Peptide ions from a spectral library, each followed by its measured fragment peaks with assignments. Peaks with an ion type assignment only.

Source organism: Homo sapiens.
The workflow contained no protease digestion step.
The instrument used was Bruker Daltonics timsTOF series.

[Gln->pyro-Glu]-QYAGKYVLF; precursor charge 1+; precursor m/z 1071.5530
504.3130 7 int KYVL
531.2570 13 b5
666.3200 11 a6
676.3220 60 b6-H2O
694.3170 100 b6
765.3910 18 a7
793.3890 42 b7
906.4700 5 b8
Probability correct: 0.95

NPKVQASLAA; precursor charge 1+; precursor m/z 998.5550
340.1910 7 b3
439.2610 34 b4
550.3000 5 b5-NH3
560.2990 6 y6
567.3190 23 b5
610.3640 6 a6
611.3480 10 int PKVQAS
621.3340 21 b6-NH3
638.3540 56 b6
697.3930 8 a7
725.3860 68 b7
787.4620 41 y8
810.4790 32 a8
820.4610 45 b8-H2O
838.4710 72 b8
884.5110 36 y9
891.4960 16 b9-H2O
909.5070 100 b9
980.5420 39 precursor-H2O
Probability correct: 0.99

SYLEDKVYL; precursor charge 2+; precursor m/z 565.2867
223.1040 21 a2
358.1570 20 int LED
486.2580 23 int LEDK
522.3310 18 y4
637.3500 66 y5
718.3370 13 b6-H2O
748.3830 51 y6-H2O
766.3920 66 y6
817.4130 33 b7-H2O
835.4190 67 b7
879.4800 100 y7
998.4830 25 b8
Probability correct: 0.99

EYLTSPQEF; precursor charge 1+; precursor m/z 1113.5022
355.1560 11 int PQE
406.1860 4 b3
423.1790 9 y3
442.1920 20 int SPQE
503.2140 20 y4-NH3
520.2350 100 y4
576.2580 7 b5-H2O
590.2300 4 y5-NH3
607.2700 28 y5
708.3170 11 y6
801.3690 7 b7-H2O
931.4140 6 b8-NH3
948.4320 10 b8
1096.4590 8 precursor-NH3
Probability correct: 0.99

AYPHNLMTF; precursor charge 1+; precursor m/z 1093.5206
349.1580 8 int PHN
462.2370 17 int PHNL
469.2170 9 b4
593.2790 7 int PHNLM
696.3440 54 b6
762.3560 15 y6
827.3830 30 b7
859.4060 100 y7
910.4170 8 b8-H2O
928.4260 14 b8
Probability correct: 0.90

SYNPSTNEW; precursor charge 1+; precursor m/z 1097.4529
529.2240 17 int PSTNE
636.2570 10 y5
650.2750 11 b6
715.2990 19 y6-H2O
733.3070 100 y6
830.3360 16 y7-NH3
847.3510 17 y7
865.3580 17 a8
876.3320 10 b8-NH3
893.3650 32 b8
1080.4139 24 precursor-NH3
Probability correct: 0.99